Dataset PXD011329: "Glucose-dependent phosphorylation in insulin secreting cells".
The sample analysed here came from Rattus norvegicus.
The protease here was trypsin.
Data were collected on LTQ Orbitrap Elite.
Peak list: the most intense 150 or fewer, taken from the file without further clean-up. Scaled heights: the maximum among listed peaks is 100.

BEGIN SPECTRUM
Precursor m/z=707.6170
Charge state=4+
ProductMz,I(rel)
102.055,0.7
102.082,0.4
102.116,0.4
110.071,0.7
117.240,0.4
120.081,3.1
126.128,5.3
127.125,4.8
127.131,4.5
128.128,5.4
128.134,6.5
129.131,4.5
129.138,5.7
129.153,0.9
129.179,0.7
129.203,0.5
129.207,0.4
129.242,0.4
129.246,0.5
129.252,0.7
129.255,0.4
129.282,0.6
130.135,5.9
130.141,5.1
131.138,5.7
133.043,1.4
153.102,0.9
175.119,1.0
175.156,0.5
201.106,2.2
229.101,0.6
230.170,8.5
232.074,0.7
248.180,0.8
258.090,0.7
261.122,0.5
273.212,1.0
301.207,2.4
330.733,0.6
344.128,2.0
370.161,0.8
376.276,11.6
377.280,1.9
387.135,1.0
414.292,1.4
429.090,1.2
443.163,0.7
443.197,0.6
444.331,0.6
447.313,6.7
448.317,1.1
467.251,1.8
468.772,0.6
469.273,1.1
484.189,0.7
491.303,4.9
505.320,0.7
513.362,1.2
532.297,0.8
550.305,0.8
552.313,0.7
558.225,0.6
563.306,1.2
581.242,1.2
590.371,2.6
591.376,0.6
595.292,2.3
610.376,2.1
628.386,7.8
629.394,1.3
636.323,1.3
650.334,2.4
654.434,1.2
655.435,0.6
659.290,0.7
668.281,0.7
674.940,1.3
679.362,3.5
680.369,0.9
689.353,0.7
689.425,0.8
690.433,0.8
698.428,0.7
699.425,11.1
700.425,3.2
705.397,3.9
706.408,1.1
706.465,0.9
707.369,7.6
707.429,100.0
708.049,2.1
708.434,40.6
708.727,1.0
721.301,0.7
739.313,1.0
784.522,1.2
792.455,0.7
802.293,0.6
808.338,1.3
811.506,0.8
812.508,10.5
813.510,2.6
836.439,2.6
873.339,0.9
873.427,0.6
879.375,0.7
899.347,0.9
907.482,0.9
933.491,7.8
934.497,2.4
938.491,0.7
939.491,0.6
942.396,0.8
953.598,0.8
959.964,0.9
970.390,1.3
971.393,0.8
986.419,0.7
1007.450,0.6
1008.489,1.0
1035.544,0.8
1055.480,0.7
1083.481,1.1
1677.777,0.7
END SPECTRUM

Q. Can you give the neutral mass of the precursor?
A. 2826.439 Da = 4 × (m/z − 1.00728).

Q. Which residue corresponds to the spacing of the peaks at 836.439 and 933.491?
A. That is a gap of 97.052, so it matches proline (P) (residue mass 97.053).

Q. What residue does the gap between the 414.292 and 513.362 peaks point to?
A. The gap amounts to 99.070; the matching residue is valine (V) at residue mass 99.068.

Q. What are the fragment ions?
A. 376.28 [y1], 699.43 [b5], 812.51 [b6], 230.17 [whole tag], 628.39 [b4], 933.49 [y6], 128.13 [tag reporter], 130.14 [tag reporter], 131.14 [tag reporter], 129.14 [tag reporter], 128.13 [tag reporter], 126.13 [tag reporter], 130.14 [tag reporter], 491.30 [y2], 127.13 [tag reporter], 129.13 [tag reporter], 127.13 [tag reporter], 705.40 [y4], 700.43 [b5 isotope], 813.51 [b6 isotope], 590.37 [y3], 836.44 [y5], 301.21 [b1], 934.50 [y6 isotope], 201.11 [int. PM-28], 610.38 [b4-18], 344.13 [int. PMD], 377.28 [y1 isotope], 467.25 [y6^2+], 414.29 [b2], 133.04 [imm(C(cam))], 629.39 [b4 isotope], 513.36 [b3], 581.24 [int. PPPC[Carbamidomethyl]E], 387.14 [int. PC[Carbamidomethyl]E], 273.21 [a1], 550.31 [y8-18^2+], 232.07 [int. AC[Carbamidomethyl]], 102.06 [imm(E)], 484.19 [int. PPC[Carbamidomethyl]E], 258.09 [int. PC[Carbamidomethyl]], 591.38 [y3 isotope], 558.23 [int. PMDVD], 229.10 [int. PM], 443.20 [int. PMDV]

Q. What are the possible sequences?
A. [TMT6plex]-AIVDALPPPC[Carbamidomethyl]ESAC[Carbamidomethyl]ALPMDVDK[TMT6plex], probability 99%

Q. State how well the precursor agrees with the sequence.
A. Calculation gives m/z 707.6166, hence an error of +0.6 ppm.